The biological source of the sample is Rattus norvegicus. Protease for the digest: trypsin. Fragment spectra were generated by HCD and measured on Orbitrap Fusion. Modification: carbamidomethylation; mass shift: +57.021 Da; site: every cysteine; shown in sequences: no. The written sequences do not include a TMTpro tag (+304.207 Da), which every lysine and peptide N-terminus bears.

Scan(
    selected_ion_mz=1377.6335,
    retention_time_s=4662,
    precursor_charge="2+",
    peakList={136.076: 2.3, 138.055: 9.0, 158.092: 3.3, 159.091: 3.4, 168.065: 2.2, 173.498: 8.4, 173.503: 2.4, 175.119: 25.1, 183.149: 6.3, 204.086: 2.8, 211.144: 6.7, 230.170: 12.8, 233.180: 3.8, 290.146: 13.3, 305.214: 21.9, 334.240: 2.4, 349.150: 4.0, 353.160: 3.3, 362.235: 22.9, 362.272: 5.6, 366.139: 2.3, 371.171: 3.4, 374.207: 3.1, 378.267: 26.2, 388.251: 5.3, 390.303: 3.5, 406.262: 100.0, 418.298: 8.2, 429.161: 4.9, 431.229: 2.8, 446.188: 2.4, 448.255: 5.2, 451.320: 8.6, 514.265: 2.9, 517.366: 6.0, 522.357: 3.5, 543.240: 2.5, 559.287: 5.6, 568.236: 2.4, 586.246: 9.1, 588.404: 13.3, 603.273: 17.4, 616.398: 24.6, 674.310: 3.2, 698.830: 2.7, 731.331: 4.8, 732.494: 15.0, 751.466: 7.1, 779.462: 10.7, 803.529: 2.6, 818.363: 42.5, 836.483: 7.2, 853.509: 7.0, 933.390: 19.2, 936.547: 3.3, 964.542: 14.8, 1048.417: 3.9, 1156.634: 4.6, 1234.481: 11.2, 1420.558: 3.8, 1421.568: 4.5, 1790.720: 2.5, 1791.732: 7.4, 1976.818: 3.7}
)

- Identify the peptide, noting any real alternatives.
  - TPLYGQPSWWGEDDSGAPSEDR, near certain, 99%

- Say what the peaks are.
  175.12,y1 +R
290.15,y2 +D
603.27,y5 +PSE
674.31,y6 +A
731.33,y7 +G
818.36,y8 +S
933.39,y9 +D
1048.42,y10 +D
1234.48,y12 +GE
1420.56,y13 +W
1790.72,y16 +PSW
406.26,b1 +T
616.40,b3 +PL
779.46,b4 +Y
836.48,b5 +G
964.54,b6 +Q
158.09,y1-NH3
586.25,y5-NH3
378.27,a1
588.40,a3
751.47,a4
936.55,a6
183.15,int. PL-CO
211.14,int. PL
349.15,int. YGQ
353.16,int. PSW-H2O
371.17,int. PSW
374.21,int. PLY
429.16,int. PSED
431.23,int. PLYG
559.29,int. PLYGQ
136.08,imm. Y
159.09,imm. W
305.21,intact tag
1421.57,y13 13C

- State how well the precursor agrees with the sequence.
  By calculation the m/z is 1377.6338, which means an error of -0.2 ppm.